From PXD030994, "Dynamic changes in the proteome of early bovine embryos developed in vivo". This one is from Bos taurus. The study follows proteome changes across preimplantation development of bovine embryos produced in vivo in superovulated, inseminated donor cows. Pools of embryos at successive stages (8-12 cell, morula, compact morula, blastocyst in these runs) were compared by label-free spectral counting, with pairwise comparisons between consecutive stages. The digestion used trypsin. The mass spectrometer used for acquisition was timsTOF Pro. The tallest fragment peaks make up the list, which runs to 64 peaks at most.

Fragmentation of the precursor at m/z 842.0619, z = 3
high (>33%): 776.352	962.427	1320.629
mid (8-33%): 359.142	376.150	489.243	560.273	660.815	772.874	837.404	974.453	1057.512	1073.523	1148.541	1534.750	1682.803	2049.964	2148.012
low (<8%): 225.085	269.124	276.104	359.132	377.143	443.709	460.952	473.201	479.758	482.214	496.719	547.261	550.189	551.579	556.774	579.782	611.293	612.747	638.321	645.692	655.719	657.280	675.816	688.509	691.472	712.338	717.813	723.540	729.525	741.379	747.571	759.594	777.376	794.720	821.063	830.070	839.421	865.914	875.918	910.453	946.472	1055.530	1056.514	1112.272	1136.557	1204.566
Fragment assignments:
489.243: y4
560.273: y5
776.352: y7
962.427: y8
675.816: y11^2
910.453: y15^2
2049.964: y17
1148.541: y19^2
376.150: b3
974.453: b8
1073.523: b9
473.201: y8-NH3^2
1057.512: y9-H2O
717.813: y12-NH3^2
1055.530: b9-H2O
1056.514: b9-NH3
772.874: b13-H2O^2
865.914: b14-H2O^2
Proposed peptide: EVM(+15.99)VDDRLVTM(+15.99)QIWDTAGQER (0.99)
Modified residues: oxidation on M3 and oxidation on M11 | Mass error: -3.8 ppm | Matched intensity: 49% | Cleavages seen: 11 of 20 | Protein match: Ras-related protein Rab-7a (RAB7A, Q3T0F5) | Order taken from the database: E1-V2, R7-L8, M11-I13, D15-T16, G18-R21